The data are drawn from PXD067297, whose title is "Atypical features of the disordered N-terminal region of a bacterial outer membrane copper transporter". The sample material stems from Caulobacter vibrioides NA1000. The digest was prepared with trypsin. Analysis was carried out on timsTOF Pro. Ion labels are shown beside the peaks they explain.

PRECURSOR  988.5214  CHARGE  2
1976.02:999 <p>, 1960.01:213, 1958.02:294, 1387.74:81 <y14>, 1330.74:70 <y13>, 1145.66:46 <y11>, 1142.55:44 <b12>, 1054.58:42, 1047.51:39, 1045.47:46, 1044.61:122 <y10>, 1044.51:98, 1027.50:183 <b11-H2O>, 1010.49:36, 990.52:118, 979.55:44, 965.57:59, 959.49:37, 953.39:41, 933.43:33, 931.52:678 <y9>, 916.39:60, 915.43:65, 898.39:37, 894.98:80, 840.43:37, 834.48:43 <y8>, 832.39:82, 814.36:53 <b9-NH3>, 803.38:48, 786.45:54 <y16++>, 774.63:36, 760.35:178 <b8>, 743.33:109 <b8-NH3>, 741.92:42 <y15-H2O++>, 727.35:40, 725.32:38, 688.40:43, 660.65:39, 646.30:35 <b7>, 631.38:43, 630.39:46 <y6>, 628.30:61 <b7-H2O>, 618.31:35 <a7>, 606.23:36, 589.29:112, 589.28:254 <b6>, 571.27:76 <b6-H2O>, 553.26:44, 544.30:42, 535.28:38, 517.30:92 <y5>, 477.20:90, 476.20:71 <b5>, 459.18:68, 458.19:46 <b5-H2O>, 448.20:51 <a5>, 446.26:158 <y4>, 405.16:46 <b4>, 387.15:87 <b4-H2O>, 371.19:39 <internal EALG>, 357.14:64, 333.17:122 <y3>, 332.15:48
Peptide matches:
1. TSSEALGNATLPFGLALADK | 0.99
PTMs: none | Chemical formula: C87H142N22O30 | Mass error: +1.0 ppm | Intensity explained: 63% | Source protein: Alanine dehydrogenase (CCNA_03689, A0A0H3CC84) | Location: 308-327 | Protein's organism: Caulobacter vibrioides | Residues whose order the peaks leave open: T1-E4, F13-G14, A18-K20